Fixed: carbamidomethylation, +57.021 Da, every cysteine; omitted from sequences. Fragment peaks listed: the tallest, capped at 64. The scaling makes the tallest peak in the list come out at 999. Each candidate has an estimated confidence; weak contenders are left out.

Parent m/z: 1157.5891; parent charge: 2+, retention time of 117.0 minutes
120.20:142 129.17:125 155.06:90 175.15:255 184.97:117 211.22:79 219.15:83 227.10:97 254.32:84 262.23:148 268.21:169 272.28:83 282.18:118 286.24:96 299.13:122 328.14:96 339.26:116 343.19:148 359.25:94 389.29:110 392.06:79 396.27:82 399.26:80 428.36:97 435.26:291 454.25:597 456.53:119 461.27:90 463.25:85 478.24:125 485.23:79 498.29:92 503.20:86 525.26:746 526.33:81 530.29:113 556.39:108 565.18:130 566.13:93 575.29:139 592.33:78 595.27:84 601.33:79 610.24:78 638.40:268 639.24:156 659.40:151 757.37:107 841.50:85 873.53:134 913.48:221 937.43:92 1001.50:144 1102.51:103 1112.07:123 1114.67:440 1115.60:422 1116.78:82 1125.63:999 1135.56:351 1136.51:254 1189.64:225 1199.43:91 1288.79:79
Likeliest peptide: [Delta:H(2)C(2)]-AGLADAICDLVSTGATLEANGLR (fairly high)
Explained intensity: 43%; Backbone bonds with an ion: 15 of 22; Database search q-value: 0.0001; Stretches of unproven order: A1-G2, C8-D9, G14-A15, T16-L17, A19-L22
Identified fragments: 1125.63: b11+, 525.26: b6+, 454.25: b5+, 638.40: b7+, 175.15: y1+, 1189.64: y12+, 913.48: b9+, 268.21: b3+, 659.40: y6+, 1001.50: y10+, 873.53: y8+, 339.26: b4+, 530.29: y5+, 1102.51: y11+, 155.06: b2+, 595.27: y12++, 526.33: b6+ isotope, 1288.79: y13+

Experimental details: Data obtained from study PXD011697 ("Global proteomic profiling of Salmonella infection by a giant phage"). Sample source (organism): Salmonella phage SPN3US. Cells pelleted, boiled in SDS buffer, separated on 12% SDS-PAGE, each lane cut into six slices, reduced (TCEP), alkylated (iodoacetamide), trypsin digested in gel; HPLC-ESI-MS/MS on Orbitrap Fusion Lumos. Enzyme: trypsin. The instrument in this experiment was Orbitrap Fusion Lumos. Fragments were measured at unit resolution, so match them within 0.5 m/z.